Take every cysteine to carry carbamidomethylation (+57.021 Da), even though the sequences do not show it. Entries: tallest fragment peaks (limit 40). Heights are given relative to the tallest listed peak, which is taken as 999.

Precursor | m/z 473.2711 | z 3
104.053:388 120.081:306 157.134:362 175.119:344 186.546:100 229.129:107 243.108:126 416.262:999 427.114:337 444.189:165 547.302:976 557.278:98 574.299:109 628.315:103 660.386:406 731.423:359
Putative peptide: IANGAFLAIMGLAR, fairly high, 90%
Chemical formula: C64H108N18O16S
Calculated monoisotopic mass: 1416.7911 Da
Precursor mass error: +0.2 ppm
Intensity explained: 87%
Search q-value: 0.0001
Protein: Lipid A biosynthesis acyltransferase (Pden_1273, A1B1I4)
Position in protein: 16-29
Taxon: Paracoccus denitrificans
What each peak is:
104.053 388 imm(M)
120.081 306 imm(F)
157.134 362 a2
175.119 344 y1
186.546 100 ?
229.129 107 y2-NH3
243.108 126 internal ANG
416.262 999 y4
427.114 337 ?
444.189 165 ?
547.302 976 y5
557.278 98 b6-NH3
574.299 109 b6
628.315 103 ?
660.386 406 y6
731.423 359 y7

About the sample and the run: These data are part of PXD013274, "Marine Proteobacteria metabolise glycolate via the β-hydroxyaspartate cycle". This sample is of Paracoccus denitrificans PD1222 origin. The study asks how marine Proteobacteria assimilate glyoxylate derived from glycolate, and proposes the β-hydroxyaspartate cycle. The proteome of Paracoccus denitrificans grown on glycolate was compared with growth on succinate, with four replicate cultures per carbon source. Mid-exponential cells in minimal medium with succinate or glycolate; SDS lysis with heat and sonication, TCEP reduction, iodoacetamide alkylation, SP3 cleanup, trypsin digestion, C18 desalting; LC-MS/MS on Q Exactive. Protease: trypsin. Which instrument? Q Exactive.